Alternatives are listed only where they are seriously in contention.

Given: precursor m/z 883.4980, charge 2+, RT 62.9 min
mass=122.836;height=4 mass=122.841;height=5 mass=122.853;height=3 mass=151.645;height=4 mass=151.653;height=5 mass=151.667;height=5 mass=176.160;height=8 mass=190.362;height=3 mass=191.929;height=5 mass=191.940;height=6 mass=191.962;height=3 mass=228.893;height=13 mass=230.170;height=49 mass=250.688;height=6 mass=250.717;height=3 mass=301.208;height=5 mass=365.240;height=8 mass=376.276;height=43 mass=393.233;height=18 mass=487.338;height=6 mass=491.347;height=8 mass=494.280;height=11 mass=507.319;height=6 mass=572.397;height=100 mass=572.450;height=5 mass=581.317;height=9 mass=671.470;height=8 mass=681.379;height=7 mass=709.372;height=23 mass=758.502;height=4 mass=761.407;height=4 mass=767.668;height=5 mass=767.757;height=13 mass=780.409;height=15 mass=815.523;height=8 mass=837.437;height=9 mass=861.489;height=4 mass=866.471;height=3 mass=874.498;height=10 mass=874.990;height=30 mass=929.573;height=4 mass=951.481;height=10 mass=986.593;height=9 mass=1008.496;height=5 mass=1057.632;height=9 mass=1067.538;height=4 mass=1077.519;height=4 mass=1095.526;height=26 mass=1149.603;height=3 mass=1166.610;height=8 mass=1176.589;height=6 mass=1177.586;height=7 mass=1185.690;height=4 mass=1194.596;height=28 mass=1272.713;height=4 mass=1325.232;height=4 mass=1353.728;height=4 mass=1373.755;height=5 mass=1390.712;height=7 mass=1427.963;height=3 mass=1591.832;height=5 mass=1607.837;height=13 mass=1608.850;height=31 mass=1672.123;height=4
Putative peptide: (tmt)-YTSQAGNGSVPVK(tmt), probability 99%
Mods: a TMT 6/10/11-plex tag on the N-terminus and a TMT 6/10/11-plex tag on K13; Error: +2.2 ppm; Precursor neutral mass: 1764.981 Da; Residues whose order the peaks leave open: P11-V12
Annotation: {"230.170": "tag ion", "365.240": "a1", "376.276": "y1", "393.233": "b1", "494.280": "b2", "572.397": "y3", "581.317": "b3", "671.470": "y4", "681.379": "a4", "709.372": "b4", "758.502": "y5", "780.409": "b5", "815.523": "y6", "837.437": "b6", "874.498": "prec-H2O++", "874.990": "prec-NH3++", "929.573": "y7", "951.481": "b7", "986.593": "y8", "1008.496": "b8", "1057.632": "y9", "1067.538": "a9", "1077.519": "b9-H2O", "1095.526": "b9", "1176.589": "b10-H2O", "1177.586": "b10-NH3", "1185.690": "y10", "1194.596": "b10", "1272.713": "y11", "1373.755": "y12", "1390.712": "b12"}

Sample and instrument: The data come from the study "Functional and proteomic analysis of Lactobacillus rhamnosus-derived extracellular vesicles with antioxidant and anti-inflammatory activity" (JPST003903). The sample comes from Lacticaseibacillus rhamnosus. Recorded for this sample: strain: BS-Pro-8 (KCTC 15876BP); material: bacterial vesicles (extracellular vesicles and cell-derived vesicles, pooled); method: TMT 6-plex, nano-LC C18, Orbitrap Exploris 480; tmt channels: extracellular vesicles and cell-derived vesicles. Proteins were subjected to digestion with trypsin. Fragmentation: HCD.